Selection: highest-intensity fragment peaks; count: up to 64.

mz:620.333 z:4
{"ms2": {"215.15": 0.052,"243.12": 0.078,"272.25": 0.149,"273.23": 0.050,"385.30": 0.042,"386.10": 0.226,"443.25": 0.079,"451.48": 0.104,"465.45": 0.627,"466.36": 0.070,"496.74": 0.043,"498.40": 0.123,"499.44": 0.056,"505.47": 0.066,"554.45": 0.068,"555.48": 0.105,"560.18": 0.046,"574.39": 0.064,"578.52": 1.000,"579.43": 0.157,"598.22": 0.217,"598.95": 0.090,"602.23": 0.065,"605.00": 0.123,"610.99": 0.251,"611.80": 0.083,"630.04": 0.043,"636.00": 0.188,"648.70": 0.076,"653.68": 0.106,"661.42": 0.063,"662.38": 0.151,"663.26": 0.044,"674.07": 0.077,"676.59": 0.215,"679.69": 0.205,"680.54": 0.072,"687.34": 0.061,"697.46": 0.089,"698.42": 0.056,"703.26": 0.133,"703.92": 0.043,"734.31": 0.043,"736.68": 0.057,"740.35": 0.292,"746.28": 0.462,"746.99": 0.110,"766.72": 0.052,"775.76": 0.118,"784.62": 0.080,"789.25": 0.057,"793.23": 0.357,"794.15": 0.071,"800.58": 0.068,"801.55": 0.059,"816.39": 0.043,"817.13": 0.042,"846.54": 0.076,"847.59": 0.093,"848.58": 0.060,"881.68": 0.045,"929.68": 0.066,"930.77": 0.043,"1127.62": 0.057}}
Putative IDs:
1) LEEAMLNKPTPVPEPPNPHLVR | 99%
PTMs: none
Matched intensity: 48%
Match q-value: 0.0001
Source protein: Uncharacterized protein (Tb11.02.3180, Q385L8)
Neutral mass: 2477.303 Da
Order not shown by the fragments: L1-E2, N7-T10, P11-V12, P13-R22
Interpreted peaks:
ion	m/z
a2+	215.15
b2+	243.12
b4+	443.25
y12+++	451.48
b8++ or y8++	465.45
b5+	574.39
y10++	578.52
y16+++	598.22
y17+++	636.00
b12++	662.38
y12++	676.59
y18+++	679.69
b6+	687.34
y19+++	703.26
y20+++	746.28
y14++ or b14++	775.76
b10+	1127.62

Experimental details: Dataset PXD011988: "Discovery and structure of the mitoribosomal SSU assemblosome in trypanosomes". Taxon: Trypanosoma brucei brucei TREU927. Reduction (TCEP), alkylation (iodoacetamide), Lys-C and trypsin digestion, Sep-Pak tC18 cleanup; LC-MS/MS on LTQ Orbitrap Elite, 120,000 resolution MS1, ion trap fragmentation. Conditions of this sample: strain: TREU927; material: affinity-purified mitoribosomal small subunit assembly intermediate. Protease for the digest: trypsin. Instrument used: LTQ Orbitrap Elite. MS2 resolution: low (0.5 m/z tolerance).